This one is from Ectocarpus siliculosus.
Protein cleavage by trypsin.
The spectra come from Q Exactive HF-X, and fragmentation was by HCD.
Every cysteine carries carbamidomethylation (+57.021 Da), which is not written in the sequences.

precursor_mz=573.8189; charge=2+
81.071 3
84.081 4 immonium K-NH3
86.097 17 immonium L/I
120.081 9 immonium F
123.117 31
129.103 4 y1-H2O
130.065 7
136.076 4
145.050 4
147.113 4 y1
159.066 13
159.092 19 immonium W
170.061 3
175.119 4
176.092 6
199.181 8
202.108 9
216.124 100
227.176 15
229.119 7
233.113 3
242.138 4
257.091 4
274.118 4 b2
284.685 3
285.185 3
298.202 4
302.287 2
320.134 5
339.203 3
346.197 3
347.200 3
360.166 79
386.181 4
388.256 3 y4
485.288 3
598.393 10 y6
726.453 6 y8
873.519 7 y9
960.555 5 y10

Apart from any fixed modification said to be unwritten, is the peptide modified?
No modification to report.

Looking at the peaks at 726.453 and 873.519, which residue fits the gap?
gap=147.066; residue=phenylalanine (F); residue mass=147.068

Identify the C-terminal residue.
Residue: lysine (K).

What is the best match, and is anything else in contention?
WSFGAPIGAIK
Reliability: confident

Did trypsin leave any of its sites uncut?
No site was missed.

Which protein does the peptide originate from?
Uncharacterized protein (Esi_0117_0076, D7FI60), residues 19 to 29.